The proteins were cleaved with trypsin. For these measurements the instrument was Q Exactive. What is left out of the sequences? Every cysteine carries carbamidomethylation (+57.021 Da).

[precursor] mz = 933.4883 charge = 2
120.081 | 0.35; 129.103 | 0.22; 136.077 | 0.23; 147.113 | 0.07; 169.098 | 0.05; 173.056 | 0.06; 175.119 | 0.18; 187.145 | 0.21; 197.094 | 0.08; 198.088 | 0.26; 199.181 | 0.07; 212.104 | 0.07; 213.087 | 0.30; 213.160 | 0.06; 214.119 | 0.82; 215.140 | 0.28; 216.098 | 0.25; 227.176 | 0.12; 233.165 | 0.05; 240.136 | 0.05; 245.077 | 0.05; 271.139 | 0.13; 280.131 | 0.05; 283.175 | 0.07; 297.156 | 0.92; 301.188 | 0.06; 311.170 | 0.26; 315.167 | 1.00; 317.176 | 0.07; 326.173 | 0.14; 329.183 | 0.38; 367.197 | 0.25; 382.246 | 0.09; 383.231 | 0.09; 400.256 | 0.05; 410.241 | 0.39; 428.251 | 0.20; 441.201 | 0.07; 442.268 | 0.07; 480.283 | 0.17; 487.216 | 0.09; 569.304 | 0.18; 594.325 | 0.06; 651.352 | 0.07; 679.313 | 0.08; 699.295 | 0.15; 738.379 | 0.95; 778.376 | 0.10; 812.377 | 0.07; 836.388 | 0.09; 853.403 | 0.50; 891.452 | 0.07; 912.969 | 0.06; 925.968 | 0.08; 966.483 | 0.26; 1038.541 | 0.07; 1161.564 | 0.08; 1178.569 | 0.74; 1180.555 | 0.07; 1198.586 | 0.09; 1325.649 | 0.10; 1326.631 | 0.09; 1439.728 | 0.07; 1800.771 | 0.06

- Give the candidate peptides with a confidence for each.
  1. VNTLIFPDLN[Deamidated]SGNIGYK | 99%

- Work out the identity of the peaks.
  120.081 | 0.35 [imm. F]; 129.103 | 0.22 [y1-H2O]; 136.077 | 0.23 [imm. Y]; 147.113 | 0.07 [y1]; 169.098 | 0.05 [?]; 173.056 | 0.06 [?]; 175.119 | 0.18 [?]; 187.145 | 0.21 [int TL-CO]; 197.094 | 0.08 [b2-NH3]; 198.088 | 0.26 [int NT-H2O]; 199.181 | 0.07 [int LI-CO]; 212.104 | 0.07 [?]; 213.087 | 0.30 [int PD]; 213.160 | 0.06 [?]; 214.119 | 0.82 [b2]; 215.140 | 0.28 [int TL]; 216.098 | 0.25 [int NT]; 227.176 | 0.12 [int LI]; 233.165 | 0.05 [?]; 240.136 | 0.05 [?]; 245.077 | 0.05 [?]; 271.139 | 0.13 [?]; 280.131 | 0.05 [?]; 283.175 | 0.07 [?]; 297.156 | 0.92 [b3-H2O]; 301.188 | 0.06 [?]; 311.170 | 0.26 [int NTL-H2O]; 315.167 | 1.00 [b3]; 317.176 | 0.07 [?]; 326.173 | 0.14 [int PDL]; 329.183 | 0.38 [int NTL]; 367.197 | 0.25 [y3]; 382.246 | 0.09 [?]; 383.231 | 0.09 [?]; 400.256 | 0.05 [a4]; 410.241 | 0.39 [b4-H2O]; 428.251 | 0.20 [b4]; 441.201 | 0.07 [int PDLN[Deamidated]]; 442.268 | 0.07 [int NTLI]; 480.283 | 0.17 [y4]; 487.216 | 0.09 [?]; 569.304 | 0.18 [?]; 594.325 | 0.06 [y5]; 651.352 | 0.07 [y6]; 679.313 | 0.08 [?]; 699.295 | 0.15 [?]; 738.379 | 0.95 [y7]; 778.376 | 0.10 [?]; 812.377 | 0.07 [?]; 836.388 | 0.09 [y8-NH3]; 853.403 | 0.50 [y8]; 891.452 | 0.07 [?]; 912.969 | 0.06 [?]; 925.968 | 0.08 [?]; 966.483 | 0.26 [y9]; 1038.541 | 0.07 [?]; 1161.564 | 0.08 [?]; 1178.569 | 0.74 [y11]; 1180.555 | 0.07 [?]; 1198.586 | 0.09 [?]; 1325.649 | 0.10 [y12]; 1326.631 | 0.09 [?]; 1439.728 | 0.07 [?]; 1800.771 | 0.06 [?]